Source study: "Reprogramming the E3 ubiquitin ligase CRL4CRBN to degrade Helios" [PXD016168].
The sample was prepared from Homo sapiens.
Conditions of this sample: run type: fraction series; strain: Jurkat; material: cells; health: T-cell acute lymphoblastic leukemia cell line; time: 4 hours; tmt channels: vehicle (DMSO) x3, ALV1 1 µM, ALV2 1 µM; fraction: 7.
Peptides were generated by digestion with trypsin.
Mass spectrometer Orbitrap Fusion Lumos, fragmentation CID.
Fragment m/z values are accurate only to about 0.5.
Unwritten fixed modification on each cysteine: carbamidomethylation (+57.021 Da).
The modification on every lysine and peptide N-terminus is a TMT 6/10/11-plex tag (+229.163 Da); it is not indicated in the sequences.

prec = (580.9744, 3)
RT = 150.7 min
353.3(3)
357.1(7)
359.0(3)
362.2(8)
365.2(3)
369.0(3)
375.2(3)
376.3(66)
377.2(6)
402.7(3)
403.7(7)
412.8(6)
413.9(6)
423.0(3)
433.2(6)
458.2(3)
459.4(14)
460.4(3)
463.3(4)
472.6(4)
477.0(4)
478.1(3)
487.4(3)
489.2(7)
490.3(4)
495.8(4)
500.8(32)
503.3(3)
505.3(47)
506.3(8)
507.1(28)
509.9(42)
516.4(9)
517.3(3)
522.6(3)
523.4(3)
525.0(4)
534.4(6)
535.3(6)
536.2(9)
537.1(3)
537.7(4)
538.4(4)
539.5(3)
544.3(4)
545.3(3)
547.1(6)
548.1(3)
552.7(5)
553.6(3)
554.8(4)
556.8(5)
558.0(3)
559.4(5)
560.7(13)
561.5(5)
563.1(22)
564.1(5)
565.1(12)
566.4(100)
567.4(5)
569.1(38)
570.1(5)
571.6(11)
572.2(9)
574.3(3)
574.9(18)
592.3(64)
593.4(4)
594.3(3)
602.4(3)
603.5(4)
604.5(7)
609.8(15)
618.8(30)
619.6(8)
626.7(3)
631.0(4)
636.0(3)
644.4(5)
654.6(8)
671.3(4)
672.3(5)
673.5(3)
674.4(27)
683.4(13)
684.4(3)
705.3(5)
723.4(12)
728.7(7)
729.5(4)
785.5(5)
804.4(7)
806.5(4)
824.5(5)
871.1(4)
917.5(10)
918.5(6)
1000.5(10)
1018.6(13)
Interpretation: WEVCLTMSEK [0.99]
PTMs: only the fixed ones
Formula: C71[13C]8H127N15[15N]2O22S2
Theoretical neutral mass: 1739.8992 Da
Explained intensity: 55%
Residues the ladder does not order: W1-V3
Peak identities: 376.3 [y1], 505.3 [y2], 592.3 [y3], 723.4 [y4], 362.2 [y4++], 824.5 [y5], 644.4 [b3], 804.4 [b4], 917.5 [b5], 459.4 [b5++], 1018.6 [b6], 509.9 [b6++], 618.8 [b8++], 683.4 [b9++], 1000.5 [b6-H2O], 500.8 [b6-H2O++], 566.4 [b7-H2O++], 609.8 [b8-H2O++], 674.4 [b9-H2O++], 377.2 [y1 isotope], 506.3 [y2 isotope], 593.4 [y3 isotope], 918.5 [b5 isotope]